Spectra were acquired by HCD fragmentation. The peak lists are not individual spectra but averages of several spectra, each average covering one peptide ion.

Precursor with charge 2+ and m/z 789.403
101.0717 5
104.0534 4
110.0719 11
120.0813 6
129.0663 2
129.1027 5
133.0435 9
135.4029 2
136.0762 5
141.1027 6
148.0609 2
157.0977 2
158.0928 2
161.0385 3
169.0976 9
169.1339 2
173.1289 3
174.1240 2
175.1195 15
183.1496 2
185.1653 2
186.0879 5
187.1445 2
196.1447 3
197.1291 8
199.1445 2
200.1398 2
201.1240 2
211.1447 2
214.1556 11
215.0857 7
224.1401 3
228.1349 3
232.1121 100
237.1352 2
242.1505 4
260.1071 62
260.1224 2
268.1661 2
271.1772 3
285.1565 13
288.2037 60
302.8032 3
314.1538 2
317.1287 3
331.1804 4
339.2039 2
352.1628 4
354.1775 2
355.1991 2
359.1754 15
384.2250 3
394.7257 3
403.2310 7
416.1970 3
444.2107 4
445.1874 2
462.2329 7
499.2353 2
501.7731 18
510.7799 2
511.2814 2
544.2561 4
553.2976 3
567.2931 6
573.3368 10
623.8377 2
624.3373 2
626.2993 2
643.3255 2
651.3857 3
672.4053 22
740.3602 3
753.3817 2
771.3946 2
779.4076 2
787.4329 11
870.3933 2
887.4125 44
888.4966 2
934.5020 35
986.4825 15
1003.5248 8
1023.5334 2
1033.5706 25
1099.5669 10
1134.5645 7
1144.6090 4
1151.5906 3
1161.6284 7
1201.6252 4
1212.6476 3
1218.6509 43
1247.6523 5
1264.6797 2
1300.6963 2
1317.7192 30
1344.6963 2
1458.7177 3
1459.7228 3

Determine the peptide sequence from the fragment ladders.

Charge 2+ and m/z 789.403 put the neutral mass of the precursor at 1576.791 Da.

y series, reading in from the C-terminus, initial value water plus a proton (19.018):
y1 175.1195: +156.1017 = R
y2 288.2037: +113.0842 = L/I
y3 403.2310: +115.0273 = D
y5 573.3368: +170.1058 = tentatively A + V, or G + L/I, order unknown
y6 672.4053: +99.0685 = V
y7 787.4329: +115.0276 = D
y8 934.5020: +147.0691 = F
y9 1033.5706: +99.0686 = V
Going from the last y ion to the whole peptide (MH+): 544.23 = an unresolved gap

b ions: N-terminus first, starting mass one proton (1.007):
b2 260.1071: +259.0998 = tentatively C + R, or M + Q, order unknown
b3 359.1754: +99.0683 = V
b4 416.1970: +57.0216 = G

Across the two ladders, b 416.1970 to the complement of y 1033.5706: 129.04 = E

These steps get as far as {259.0998}VGEVFDV{170.1058}DLR, leaving the gaps open. Each L may be isoleucine.

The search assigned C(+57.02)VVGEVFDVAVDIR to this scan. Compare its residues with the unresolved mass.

259.0998 Da is C(+57.02)V, whose residues add up to 259.099.
170.1058 Da is AV, whose residues add up to 170.106.
Whole peptide: calculated 1576.792 Da, measured 1576.791.

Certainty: very strong, 99%
Labelled peaks: a(2) at 232.1121; b(2) at 260.1071; y(2) at 288.2037; y(8) at 934.5020; y(9) at 1033.5706; y(6) at 672.4053; b(3) at 359.1754; y(1) at 175.1195; y(7) at 787.4329; y(5) at 573.3368; a(1) at 133.0435; y(3) at 403.2310; Imm-F at 120.0813; VG-CO internal at 129.1027; y(11)-H2O at 1201.6252; y(10)-H2O at 1144.6090; a(3) at 331.1804; b(4) at 416.1970; y(2)-NH3 at 271.1772; y(1)-NH3 at 158.0928; VG internal at 157.0977; y(12)-H2O at 1300.6963; b(6)-H2O at 626.2993; VV internal at 199.1445